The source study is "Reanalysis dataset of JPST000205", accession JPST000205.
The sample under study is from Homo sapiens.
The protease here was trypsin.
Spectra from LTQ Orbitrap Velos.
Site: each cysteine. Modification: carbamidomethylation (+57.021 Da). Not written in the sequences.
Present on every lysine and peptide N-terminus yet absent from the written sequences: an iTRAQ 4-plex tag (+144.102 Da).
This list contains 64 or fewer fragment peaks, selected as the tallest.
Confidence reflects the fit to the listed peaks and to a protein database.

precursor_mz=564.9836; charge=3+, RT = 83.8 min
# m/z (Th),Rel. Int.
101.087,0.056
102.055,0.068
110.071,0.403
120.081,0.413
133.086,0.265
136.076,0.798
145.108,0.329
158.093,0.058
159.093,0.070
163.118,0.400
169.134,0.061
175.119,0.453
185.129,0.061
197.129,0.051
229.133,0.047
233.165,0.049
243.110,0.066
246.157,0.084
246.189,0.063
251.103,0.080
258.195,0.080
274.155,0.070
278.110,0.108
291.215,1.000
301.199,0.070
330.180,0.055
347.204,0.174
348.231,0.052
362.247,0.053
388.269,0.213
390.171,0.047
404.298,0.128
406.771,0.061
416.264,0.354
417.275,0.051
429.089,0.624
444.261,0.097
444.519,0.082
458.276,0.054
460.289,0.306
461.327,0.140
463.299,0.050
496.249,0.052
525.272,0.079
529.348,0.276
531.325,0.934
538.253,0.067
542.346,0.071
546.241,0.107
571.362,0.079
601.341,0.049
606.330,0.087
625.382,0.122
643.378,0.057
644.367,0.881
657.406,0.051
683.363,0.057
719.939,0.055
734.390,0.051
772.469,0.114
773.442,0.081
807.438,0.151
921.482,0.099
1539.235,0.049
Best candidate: TGLIDYNQLALTAR
Match confidence: 99%
Mods: only the fixed ones
Calculated monoisotopic mass: 1691.9328 Da
Precursor error: -2.3 ppm
Share of listed intensity explained: 40%
Bond coverage: 9 of 13
Protein match: Serine hydroxymethyltransferase, mitochondrial (SHMT2, P34897)
Organism: Homo sapiens
Observed mass: 1691.929 Da
Residues the ladder does not order: G2-L3, D5-Y6, Q8-L9, T12-A13
Interpreted peaks: {"175.119": "y1", "347.204": "y3", "460.289": "y4", "531.325": "y5", "772.469": "y7", "246.157": "b1", "416.264": "b3", "529.348": "b4", "807.438": "b6", "921.482": "b7", "158.093": "y1-17", "229.133": "y2-17", "330.180": "y3-17", "388.269": "a3", "185.129": "LA internal", "243.110": "NQ internal", "136.076": "immonium Y", "145.108": "cleaved tag"}